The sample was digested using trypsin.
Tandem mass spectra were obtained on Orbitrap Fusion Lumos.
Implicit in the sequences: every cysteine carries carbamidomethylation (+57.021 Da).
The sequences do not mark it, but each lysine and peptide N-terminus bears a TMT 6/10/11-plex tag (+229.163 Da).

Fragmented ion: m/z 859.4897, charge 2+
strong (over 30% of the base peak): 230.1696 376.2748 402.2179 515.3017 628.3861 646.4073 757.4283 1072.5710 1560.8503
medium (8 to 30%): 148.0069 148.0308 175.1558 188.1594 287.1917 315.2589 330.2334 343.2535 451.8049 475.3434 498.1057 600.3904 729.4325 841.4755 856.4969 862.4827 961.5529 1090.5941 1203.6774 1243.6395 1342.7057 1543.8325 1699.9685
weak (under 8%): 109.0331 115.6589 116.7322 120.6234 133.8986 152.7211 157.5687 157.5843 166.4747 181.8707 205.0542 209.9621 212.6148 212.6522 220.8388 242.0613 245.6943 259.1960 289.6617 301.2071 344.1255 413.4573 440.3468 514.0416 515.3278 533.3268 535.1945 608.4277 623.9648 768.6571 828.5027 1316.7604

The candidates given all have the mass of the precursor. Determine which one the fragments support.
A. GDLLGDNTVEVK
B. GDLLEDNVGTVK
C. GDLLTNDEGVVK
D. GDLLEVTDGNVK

Choice D (GDLLEVTDGNVK). b and y ions that find a matching peak: 11 for A, 13 for B, 12 for C and 17 for D.

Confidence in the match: 99%
Explained peaks: {"whole tag": 230.1696, "b2": 402.2179, "b5": 757.4283, "y1": 376.2748, "y4": 646.4073, "b4": 628.3861, "b8": 1072.5710, "b3": 515.3017, "b6": 856.4969, "b10": 1243.6395, "y2": 475.3434, "y6": 862.4827, "y7": 961.5529, "y8": 1090.5941, "a4": 600.3904, "a5": 729.4325, "y9": 1203.6774, "b11": 1342.7057, "b1": 287.1917, "y10": 1316.7604, "a6": 828.5027, "a1": 259.1960}